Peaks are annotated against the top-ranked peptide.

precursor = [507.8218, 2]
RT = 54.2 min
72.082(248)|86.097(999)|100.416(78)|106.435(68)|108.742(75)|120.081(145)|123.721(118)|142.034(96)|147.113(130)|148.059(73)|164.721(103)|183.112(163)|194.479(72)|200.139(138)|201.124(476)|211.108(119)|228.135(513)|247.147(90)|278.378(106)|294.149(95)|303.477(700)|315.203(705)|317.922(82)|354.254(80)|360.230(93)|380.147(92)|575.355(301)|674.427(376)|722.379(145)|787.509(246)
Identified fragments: {"72.082": "imm. V", "86.097": "imm. L/I", "120.081": "imm. F", "147.113": "y1", "200.139": "a2", "201.124": "y2-NH3", "211.108": "b2-NH3", "228.135": "b2", "315.203": "y3", "360.230": "int. IVF", "575.355": "y5", "674.427": "y6", "787.509": "y7"}
Best candidate: LNIVFLPAK, probability 99%
PTMs: none
Elemental formula: C50H83N11O11
Error: +1.7 ppm
Backbone bonds with an ion: 5 of 8
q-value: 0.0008

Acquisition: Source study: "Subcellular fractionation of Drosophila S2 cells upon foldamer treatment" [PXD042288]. The biological material was derived from Drosophila melanogaster. The study examines how synthetic foldamers that mimic double-stranded DNA affect the chromatin-bound proteome, with a focus on interference with the origin recognition complex. Drosophila cells were grown with 10 µM foldamer or without foldamer for 48 h, then separated into subcellular fractions for proteomic comparison. Experimental condition: material: cultured cells; medium: Schneider's Drosophila medium; time: 48 h. Protease: trypsin. These are HCD spectra acquired on Q Exactive HF.